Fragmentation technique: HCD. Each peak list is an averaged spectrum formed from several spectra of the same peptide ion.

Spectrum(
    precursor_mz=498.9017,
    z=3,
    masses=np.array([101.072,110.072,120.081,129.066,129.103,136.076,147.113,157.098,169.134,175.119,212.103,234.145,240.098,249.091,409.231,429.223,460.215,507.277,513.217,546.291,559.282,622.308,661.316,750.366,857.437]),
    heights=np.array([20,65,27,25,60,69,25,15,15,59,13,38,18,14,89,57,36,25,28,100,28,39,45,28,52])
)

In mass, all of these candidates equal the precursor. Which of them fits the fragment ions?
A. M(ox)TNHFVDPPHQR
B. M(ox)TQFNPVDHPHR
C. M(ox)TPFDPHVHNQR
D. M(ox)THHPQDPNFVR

Which one? B, M(ox)TQFNPVDHPHR.

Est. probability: 99%
Peak identities: immonium Q at 101.072, immonium H at 110.072, immonium F at 120.081, y1 at 175.119, internal NP at 212.103, b2 at 249.091, y3 at 409.231, y7^2+ at 429.223, b4-64 at 460.215, y4 at 546.291, y5 at 661.316, y7 at 857.437